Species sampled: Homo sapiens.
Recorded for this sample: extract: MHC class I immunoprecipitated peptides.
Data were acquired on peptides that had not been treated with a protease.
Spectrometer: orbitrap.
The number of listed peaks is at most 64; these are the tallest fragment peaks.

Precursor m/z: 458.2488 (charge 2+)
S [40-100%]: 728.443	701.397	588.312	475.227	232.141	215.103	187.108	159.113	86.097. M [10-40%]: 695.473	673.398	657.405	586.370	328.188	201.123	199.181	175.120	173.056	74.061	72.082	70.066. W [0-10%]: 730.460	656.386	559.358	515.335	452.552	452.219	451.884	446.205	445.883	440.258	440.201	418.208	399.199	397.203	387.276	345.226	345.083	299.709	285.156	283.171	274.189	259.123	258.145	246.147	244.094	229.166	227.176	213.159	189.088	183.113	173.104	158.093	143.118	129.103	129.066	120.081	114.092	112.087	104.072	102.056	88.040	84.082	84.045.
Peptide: DVIIGADGR
Confidence: 99%
Formula: C38H66N12O14 | Monoisotopic mass: 914.4821 Da | Precursor error: +1.0 ppm | Explained intensity: 56% | Taxon: Homo sapiens | Precursor neutral mass: 914.483 Da
Labelled peaks: 475.227 -> y5+ | 86.097 -> imm(L/I) | 187.108 -> a2+ | 588.312 -> y6+ | 215.103 -> b2+ | 232.141 -> y2+ | 701.397 -> y7+ | 328.188 -> b3+ | 72.082 -> imm(V) | 175.120 -> y1+ | 199.181 -> int(II-CO) | 173.056 -> int(DG) | 227.176 -> int(II) | 112.087 -> imm(R-NH3) | 418.208 -> y4+ | 88.040 -> a1+ | 244.094 -> int(GAD) | 129.066 -> int(GA) | 158.093 -> y1-NH3+ | 213.159 -> int(VI)